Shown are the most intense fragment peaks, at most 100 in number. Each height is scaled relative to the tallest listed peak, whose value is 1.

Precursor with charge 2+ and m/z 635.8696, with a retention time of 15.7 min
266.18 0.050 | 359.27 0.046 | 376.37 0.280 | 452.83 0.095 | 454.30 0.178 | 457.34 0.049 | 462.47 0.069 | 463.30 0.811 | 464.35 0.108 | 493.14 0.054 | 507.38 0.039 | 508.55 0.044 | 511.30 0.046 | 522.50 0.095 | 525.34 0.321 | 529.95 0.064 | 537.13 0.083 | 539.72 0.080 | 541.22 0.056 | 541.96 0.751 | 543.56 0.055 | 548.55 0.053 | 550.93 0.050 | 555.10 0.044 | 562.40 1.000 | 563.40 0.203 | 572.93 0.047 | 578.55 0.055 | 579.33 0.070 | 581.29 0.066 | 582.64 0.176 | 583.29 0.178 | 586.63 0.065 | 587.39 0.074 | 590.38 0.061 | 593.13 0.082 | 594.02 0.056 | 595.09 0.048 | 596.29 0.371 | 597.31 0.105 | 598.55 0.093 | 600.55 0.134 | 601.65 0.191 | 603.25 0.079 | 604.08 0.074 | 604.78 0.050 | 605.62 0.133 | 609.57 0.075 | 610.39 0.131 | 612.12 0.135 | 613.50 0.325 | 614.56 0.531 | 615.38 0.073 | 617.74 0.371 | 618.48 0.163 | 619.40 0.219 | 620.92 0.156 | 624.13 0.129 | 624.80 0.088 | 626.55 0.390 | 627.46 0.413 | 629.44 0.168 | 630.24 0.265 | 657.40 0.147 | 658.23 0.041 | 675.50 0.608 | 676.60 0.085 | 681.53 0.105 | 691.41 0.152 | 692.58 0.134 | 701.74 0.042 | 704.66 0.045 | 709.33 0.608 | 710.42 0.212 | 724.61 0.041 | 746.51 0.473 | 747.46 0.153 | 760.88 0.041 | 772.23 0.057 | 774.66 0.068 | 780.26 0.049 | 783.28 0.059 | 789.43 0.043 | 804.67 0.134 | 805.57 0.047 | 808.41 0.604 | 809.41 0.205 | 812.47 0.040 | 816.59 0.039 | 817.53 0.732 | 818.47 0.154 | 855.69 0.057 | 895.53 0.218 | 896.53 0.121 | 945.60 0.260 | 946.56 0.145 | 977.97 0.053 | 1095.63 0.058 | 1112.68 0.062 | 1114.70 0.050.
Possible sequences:
- STHQAAIVSK(tmt) (99%)
Mods: a TMT 6/10/11-plex tag on K10; Formula: C52[13C]4H96N15[15N]O17; Share of listed intensity explained: 56%; Precursor neutral mass: 1269.725 Da
Peak annotations: y1-NH3 = 359.27; y1 = 376.37; b4 = 454.30; y2 = 463.30; y2 isotope = 464.35; b5 = 525.34; y8²⁺ = 541.96; y3 = 562.40; y3 isotope = 563.40; b6-NH3 = 579.33; b6 = 596.29; b6 isotope = 597.31; precursor-H2O²⁺ = 626.55; y4 = 675.50; y4 isotope = 676.60; b7-H2O = 691.41; b7 = 709.33; b7 isotope = 710.42; y5 = 746.51; y5 isotope = 747.46; b8 = 808.41; b8 isotope = 809.41; y6 = 817.53; y6 isotope = 818.47; b9 = 895.53; b9 isotope = 896.53; y7 = 945.60; y7 isotope = 946.56

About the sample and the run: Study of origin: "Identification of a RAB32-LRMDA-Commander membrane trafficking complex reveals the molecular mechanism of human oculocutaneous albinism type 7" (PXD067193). Sample species: Homo sapiens. The study identifies LRMDA as a Commander (Retriever) binding protein that links Commander to RAB32, and tests its role in melanosome biogenesis and oculocutaneous albinism type 7. GFP-trap interactomes of GFP-LRMDA (wild type and point mutants) versus GFP in RPE1-hTERT cells, and of GFP-VPS26C in MNT1 melanocytes, were quantified with TMT multiplexed proteomics. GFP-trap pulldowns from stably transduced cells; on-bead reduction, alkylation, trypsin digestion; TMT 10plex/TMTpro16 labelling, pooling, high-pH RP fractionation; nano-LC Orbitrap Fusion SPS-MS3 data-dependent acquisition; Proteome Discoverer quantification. The sample: material: GFP-trap pulldown from cultured cells; treatment: GFP-trap pull-down; method: TMT 10plex, high-pH fractionated, SPS-MS3, Proteome Discoverer result file. Enzyme used for proteolysis: trypsin. Fragmentation mode: CID. Low-resolution MS/MS; allow 0.5 m/z on fragment masses.